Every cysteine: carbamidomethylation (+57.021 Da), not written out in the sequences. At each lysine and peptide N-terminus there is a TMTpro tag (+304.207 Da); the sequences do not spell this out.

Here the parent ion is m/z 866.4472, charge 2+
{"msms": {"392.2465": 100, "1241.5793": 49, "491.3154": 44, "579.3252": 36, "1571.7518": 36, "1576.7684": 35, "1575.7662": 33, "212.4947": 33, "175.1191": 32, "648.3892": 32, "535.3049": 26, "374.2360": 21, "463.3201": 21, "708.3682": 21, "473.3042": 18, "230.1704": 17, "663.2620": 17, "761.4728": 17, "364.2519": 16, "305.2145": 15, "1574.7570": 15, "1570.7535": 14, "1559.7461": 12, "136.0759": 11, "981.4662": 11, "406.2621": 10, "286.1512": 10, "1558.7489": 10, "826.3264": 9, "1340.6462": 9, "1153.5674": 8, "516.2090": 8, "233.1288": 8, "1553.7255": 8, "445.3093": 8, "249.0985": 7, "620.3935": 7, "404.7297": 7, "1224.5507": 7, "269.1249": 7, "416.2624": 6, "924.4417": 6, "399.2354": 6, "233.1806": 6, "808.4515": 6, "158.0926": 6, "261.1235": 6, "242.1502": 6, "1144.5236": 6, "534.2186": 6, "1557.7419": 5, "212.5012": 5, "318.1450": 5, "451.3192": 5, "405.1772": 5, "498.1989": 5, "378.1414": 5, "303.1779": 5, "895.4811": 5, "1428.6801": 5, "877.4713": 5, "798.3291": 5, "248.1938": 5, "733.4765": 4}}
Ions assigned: [(175.12, "y1"), (303.18, "y2"), (416.26, "y3"), (579.33, "y4"), (708.37, "y5"), (924.44, "y7"), (981.47, "y8"), (1144.52, "y9"), (1241.58, "y10"), (1340.65, "y11"), (392.25, "b1"), (491.32, "b2"), (808.45, "b5"), (895.48, "b6"), (1153.57, "b8"), (158.09, "y1-NH3"), (286.15, "y2-NH3"), (399.24, "y3-NH3"), (1224.55, "y10-NH3"), (473.30, "b2-H2O"), (877.47, "b6-H2O"), (364.25, "a1"), (463.32, "a2"), (233.13, "internal PY-CO"), (242.15, "internal LQ"), (261.12, "internal PY"), (318.15, "internal PYG"), (405.18, "internal PYGS"), (534.22, "internal PYGSE"), (663.26, "internal PYGSEE"), (136.08, "imm(Y)"), (305.21, "intact tag")]
Match: SVPYGSEEYLQR - firm
Theoretical neutral mass: 1730.8800 Da; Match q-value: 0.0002; Organism: Rattus norvegicus; Neutral mass: 1730.880 Da

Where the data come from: Biological source: Rattus norvegicus. The sample: material: whole brain. The proteins had been digested by trypsin. MS instrument: Orbitrap Fusion | fragmentation: HCD.